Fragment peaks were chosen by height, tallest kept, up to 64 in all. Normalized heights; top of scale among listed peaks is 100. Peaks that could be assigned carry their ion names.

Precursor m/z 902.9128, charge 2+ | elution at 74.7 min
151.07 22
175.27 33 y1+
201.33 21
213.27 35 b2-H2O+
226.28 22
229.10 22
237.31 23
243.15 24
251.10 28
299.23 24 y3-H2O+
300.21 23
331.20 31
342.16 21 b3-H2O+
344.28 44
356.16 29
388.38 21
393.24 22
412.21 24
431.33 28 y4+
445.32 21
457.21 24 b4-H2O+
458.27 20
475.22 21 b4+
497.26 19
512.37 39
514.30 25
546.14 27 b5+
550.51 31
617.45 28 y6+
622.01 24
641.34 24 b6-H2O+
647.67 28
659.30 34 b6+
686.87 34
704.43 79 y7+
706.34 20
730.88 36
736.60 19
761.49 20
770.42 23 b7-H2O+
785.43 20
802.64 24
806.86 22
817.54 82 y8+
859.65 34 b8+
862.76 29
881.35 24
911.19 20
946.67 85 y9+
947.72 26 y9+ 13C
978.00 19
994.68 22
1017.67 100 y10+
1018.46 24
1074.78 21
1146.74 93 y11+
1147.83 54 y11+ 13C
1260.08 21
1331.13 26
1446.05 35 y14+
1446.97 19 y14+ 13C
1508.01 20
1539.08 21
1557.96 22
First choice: ETEDALEAEISGENAAR
Estimated confidence: high
Other candidates: none close
Formula: C72H117N21O33; Calculated monoisotopic mass: 1803.8123 Da; Intensity explained: 47%; Bonds covered: 11 of 16; Protein: Jag-related protein (DR_0246, Q9RXR1)

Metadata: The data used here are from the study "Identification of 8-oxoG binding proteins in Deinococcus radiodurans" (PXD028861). The sample was obtained from Deinococcus radiodurans R1 = ATCC 13939 = DSM 20539. Conditions of this sample: strain: R1 (ATCC 13939); material: whole-cell lysate; genotype: wild type; treatment: 8-oxoG-modified RNA bait; medium: TGY; time: harvested at OD600 0.8; extract: RNA affinity pull-down eluate. Cleaved with trypsin. Fragmentation method: HCD. Fragments were measured at unit resolution, so match them within 0.5 m/z.